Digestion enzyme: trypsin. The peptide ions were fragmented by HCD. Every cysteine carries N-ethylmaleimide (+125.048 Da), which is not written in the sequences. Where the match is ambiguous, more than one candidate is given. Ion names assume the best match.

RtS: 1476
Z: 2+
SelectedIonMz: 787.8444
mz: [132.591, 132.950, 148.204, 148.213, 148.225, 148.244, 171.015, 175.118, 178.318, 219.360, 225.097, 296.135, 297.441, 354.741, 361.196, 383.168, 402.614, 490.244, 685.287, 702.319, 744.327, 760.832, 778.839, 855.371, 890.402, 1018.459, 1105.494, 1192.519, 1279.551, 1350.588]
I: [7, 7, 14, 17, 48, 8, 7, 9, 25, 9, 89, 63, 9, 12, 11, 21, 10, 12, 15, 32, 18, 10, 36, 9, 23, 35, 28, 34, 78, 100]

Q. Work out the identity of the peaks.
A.
175.118 → y1+ +R
361.196 → y2+ +W
490.244 → y3+ +E
702.319 → y5+ +PD
890.402 → y7+ +ST
1018.459 → y9+ +GA
1105.494 → y10+ +S
1192.519 → y11+ +S
1279.551 → y12+ +S
1350.588 → y13+ +A
744.327 → y14++ +H
225.097 → b2+ +SH
296.135 → b3+ +A
383.168 → b4+ +S
685.287 → b8+
855.371 → b10-H2O+
778.839 → precursor-H2O++

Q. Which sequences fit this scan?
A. SHASSSGASTPDEWR
Reliability: firm, 99%
Lower-ranked matches: none

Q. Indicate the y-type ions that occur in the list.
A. y1, y2, y3, y5, y7, y9, y10, y11, y12, y13 and y14.

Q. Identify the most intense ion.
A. The signal at m/z 1350.588 is annotated y13+: the last 13 residues (ASSSGASTPDEWR), charge 1+.

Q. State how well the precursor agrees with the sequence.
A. With a calculated m/z of 787.8451, the error comes to -0.9 ppm.

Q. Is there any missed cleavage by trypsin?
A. None present.